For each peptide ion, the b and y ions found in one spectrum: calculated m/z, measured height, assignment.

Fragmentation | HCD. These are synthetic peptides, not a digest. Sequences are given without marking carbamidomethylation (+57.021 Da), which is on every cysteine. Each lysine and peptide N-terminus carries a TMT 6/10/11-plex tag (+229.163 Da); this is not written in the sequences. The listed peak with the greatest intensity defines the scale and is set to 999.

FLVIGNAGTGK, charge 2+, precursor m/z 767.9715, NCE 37
| 376.276 | 120 | [y1]
| 377.239 | 759 | [b1]
| 433.297 | 220 | [y2]
| 490.323 | 999 | [b2]
| 534.345 | 130 | [y3]
| 589.391 | 919 | [b3]
| 591.366 | 320 | [y4]
| 662.403 | 220 | [y5]
| 702.475 | 290 | [b4]
| 759.497 | 190 | [b5]
| 776.446 | 150 | [y6]
| 833.468 | 629 | [y7]
| 873.540 | 160 | [b6]
| 944.577 | 90 | [b7]
| 946.552 | 460 | [y8]
| 1001.598 | 60 | [b8]
| 1045.620 | 210 | [y9]
| 1102.646 | 40 | [b9]
| 1158.704 | 140 | [y10]

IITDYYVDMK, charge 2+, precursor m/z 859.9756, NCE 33
| 343.254 | 699 | [b1]
| 376.276 | 260 | [y1]
| 456.338 | 400 | [b2]
| 507.316 | 999 | [y2]
| 557.386 | 120 | [b3]
| 622.343 | 280 | [y3]
| 672.413 | 679 | [b4]
| 721.412 | 170 | [y4]
| 835.476 | 230 | [b5]
| 884.475 | 170 | [y5]
| 998.540 | 180 | [b6]
| 1047.538 | 320 | [y6]
| 1097.608 | 100 | [b7]
| 1162.565 | 90 | [y7]
| 1212.635 | 390 | [b8]
| 1263.613 | 240 | [y8]
| 1343.675 | 40 | [b9]
| 1376.697 | 260 | [y9]

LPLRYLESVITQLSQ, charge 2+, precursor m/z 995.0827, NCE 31
| 147.076 | 170 | [y1]
| 234.108 | 270 | [y2]
| 343.254 | 470 | [b1]
| 347.193 | 110 | [y3]
| 475.251 | 50 | [y4]
| 553.391 | 30 | [b3]
| 557.845 | 60 | [b7++]
| 576.299 | 100 | [y5]
| 601.361 | 60 | [b8++]
| 650.895 | 170 | [b9++]
| 689.383 | 40 | [y6]
| 707.437 | 270 | [b10++]
| 757.961 | 350 | [b11++]
| 821.990 | 999 | [b12++]
| 878.532 | 689 | [b13++]
| 922.048 | 519 | [b14++]
| 985.640 | 60 | [b6]
| 1114.682 | 90 | [b7]
| 1300.783 | 170 | [b9]
| 1413.867 | 170 | [b10]
| 1514.914 | 100 | [b11]
| 1642.973 | 100 | [b12]
| 1646.911 | 180 | [y14]

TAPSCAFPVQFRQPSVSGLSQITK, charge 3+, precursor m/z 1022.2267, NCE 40
| 331.218 | 999 | [b1]
| 376.276 | 709 | [y1]
| 402.255 | 799 | [b2]
| 403.253 | 60 | [y5++]
| 477.323 | 559 | [y2]
| 499.308 | 30 | [b3]
| 586.340 | 160 | [b4]
| 590.407 | 220 | [y3]
| 718.466 | 90 | [y4]
| 746.370 | 250 | [b5]
| 796.416 | 90 | [b12++]
| 805.498 | 230 | [y5]
| 817.408 | 539 | [b6]
| 860.446 | 40 | [b13++]
| 889.012 | 40 | [y14++]
| 918.582 | 40 | [y6]
| 952.488 | 40 | [b15++]
| 964.476 | 669 | [b7]
| 975.604 | 150 | [y7]
| 1045.538 | 40 | [b17++]
| 1051.102 | 170 | [y17++]
| 1062.636 | 180 | [y8]
| 1074.049 | 30 | [b18++]
| 1124.636 | 60 | [y18++]
| 1160.155 | 50 | [y19++]
| 1160.597 | 140 | [b9]
| 1174.107 | 60 | [b20++]
| 1238.136 | 60 | [b21++]
| 1248.736 | 60 | [y10]
| 1288.656 | 60 | [b10]
| 1332.213 | 180 | [y22++]
| 1345.789 | 260 | [y11]
| 1367.731 | 70 | [y23++]

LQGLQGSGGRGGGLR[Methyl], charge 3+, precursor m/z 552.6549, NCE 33
| 189.135 | 829 | [y1]
| 343.254 | 470 | [b1]
| 372.217 | 90 | [y8++]
| 416.262 | 90 | [y4]
| 444.244 | 130 | [y10++]
| 471.313 | 240 | [b2]
| 473.283 | 460 | [y5]
| 508.273 | 80 | [y11++]
| 528.334 | 689 | [b3]
| 592.341 | 320 | [b10++]
| 593.326 | 380 | [y13++]
| 641.418 | 619 | [b4]
| 649.362 | 120 | [b12++]
| 657.355 | 999 | [y14++]
| 677.873 | 220 | [b13++]
| 734.415 | 789 | [b14++]
| 743.427 | 440 | [y8]
| 769.477 | 150 | [b5]
| 826.498 | 110 | [b6]

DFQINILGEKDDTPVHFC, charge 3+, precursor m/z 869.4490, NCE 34
| 179.048 | 534 | [y1]
| 326.117 | 738 | [y2]
| 345.197 | 534 | [b1]
| 463.176 | 999 | [y3]
| 492.266 | 284 | [b2]
| 562.244 | 23 | [y4]
| 620.324 | 818 | [b3]
| 659.297 | 136 | [y5]
| 674.332 | 23 | [y9++]
| 733.408 | 375 | [b4]
| 760.345 | 114 | [y6]
| 767.364 | 23 | [y11++]
| 808.974 | 102 | [b10++]
| 823.906 | 23 | [y12++]
| 847.451 | 670 | [b5]
| 866.488 | 238 | [b11++]
| 924.001 | 897 | [b12++]
| 937.469 | 11 | [y14++]
| 960.535 | 454 | [b6]
| 974.525 | 500 | [b13++]
| 1023.051 | 136 | [b14++]
| 1072.586 | 613 | [b15++]
| 1130.641 | 34 | [b8]
| 1141.115 | 34 | [b16++]
| 1259.683 | 45 | [b9]
| 1533.720 | 23 | [y11]